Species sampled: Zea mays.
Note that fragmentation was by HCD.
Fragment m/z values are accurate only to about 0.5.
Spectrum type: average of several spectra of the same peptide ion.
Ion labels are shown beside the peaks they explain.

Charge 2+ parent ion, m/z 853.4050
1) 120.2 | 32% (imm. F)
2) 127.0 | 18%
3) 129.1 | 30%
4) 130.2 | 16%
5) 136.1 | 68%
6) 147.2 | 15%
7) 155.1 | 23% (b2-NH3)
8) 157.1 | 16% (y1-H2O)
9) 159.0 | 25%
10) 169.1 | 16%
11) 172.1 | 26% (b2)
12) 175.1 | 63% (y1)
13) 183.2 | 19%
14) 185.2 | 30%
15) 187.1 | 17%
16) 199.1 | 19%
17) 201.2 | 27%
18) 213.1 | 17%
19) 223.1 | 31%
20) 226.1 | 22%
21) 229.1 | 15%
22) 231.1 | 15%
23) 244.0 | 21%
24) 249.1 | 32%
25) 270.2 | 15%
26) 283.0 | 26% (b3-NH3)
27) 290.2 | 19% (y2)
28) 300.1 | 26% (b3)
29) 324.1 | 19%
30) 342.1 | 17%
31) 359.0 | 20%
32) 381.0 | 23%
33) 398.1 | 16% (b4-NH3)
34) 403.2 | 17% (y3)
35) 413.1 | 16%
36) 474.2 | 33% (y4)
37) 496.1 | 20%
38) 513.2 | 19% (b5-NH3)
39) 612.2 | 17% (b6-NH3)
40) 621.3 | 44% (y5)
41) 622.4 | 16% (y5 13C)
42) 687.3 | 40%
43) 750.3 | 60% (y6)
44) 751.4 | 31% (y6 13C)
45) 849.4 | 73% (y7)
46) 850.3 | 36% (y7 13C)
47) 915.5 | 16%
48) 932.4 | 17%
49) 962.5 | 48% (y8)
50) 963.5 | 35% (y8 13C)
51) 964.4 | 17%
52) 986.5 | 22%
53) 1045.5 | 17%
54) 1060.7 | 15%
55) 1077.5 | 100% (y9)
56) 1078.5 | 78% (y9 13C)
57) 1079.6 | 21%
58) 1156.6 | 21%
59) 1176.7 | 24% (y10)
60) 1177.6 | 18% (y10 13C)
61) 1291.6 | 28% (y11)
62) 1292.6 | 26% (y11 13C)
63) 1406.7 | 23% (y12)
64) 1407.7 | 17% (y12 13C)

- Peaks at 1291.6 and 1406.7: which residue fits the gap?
  Gap of 115.1 observed, consistent with residue mass 115.0 for aspartate (D).

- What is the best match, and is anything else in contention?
  GNQDDVDIVEFALDR
Conf.: 99%

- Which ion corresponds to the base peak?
  The peak at m/z 1077.5 is the ion y9, which here means the last 9 residues (DIVEFALDR), charge 1+.

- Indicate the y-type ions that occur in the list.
  y1, y2, y3, y4, y5, y6, y7, y8, y9, y10, y11 and y12.

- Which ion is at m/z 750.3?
  Peak m/z 750.3 -> y6: the last 6 residues (EFALDR), charge 1+.

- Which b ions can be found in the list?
  b2 and b3.